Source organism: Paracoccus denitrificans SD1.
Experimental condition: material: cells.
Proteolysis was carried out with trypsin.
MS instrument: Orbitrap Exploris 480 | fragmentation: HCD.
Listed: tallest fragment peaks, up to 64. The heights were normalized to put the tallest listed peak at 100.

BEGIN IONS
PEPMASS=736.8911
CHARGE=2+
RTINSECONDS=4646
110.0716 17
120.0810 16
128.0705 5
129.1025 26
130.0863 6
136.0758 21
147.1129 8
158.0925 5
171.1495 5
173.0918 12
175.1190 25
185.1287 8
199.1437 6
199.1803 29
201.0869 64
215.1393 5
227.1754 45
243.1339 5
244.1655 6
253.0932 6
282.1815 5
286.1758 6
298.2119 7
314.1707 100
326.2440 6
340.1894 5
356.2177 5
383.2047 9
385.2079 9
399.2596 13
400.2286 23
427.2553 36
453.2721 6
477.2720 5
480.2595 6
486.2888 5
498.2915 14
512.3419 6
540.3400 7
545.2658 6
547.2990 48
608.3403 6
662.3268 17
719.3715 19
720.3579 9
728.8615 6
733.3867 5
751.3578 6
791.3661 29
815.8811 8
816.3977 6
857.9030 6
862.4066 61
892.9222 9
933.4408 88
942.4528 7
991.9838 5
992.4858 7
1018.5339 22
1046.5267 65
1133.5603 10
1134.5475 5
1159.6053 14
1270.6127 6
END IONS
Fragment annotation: 175.1190 y1+ +R, 400.2286 y4+ +PGA, 547.2990 y5+ +F, 662.3268 y6+ +D, 791.3661 y7+ +E, 862.4066 y8+ +A, 933.4408 y9+ +A, 1046.5267 y10+ +L, 1159.6053 y11+ +L, 201.0869 b2+ +AE, 314.1707 b3+ +L, 427.2553 b4+ +L, 540.3400 b5+ +L, 158.0925 y1-NH3+, 383.2047 y4-NH3+, 173.0918 a2+, 286.1758 a3+, 399.2596 a4+, 512.3419 a5+, 185.1287 internal LA, 199.1803 internal LL-CO, 215.1393 internal EL-CO, 227.1754 internal LL, 243.1339 internal EL, 298.2119 internal LLA, 356.2177 internal ELL, 385.2079 internal LAAE, 120.0810 imm F
Top hit: AELLLAAEDFPGAR (near certain)
Theoretical neutral mass: 1471.7671 Da
Share of listed intensity explained: 71%
Bonds covered: 10 of 13
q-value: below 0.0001
Taxon: Paracoccus denitrificans
Measured neutral mass: 1471.768 Da
Order not fixed by the main ion series: A1-E2, P11-A13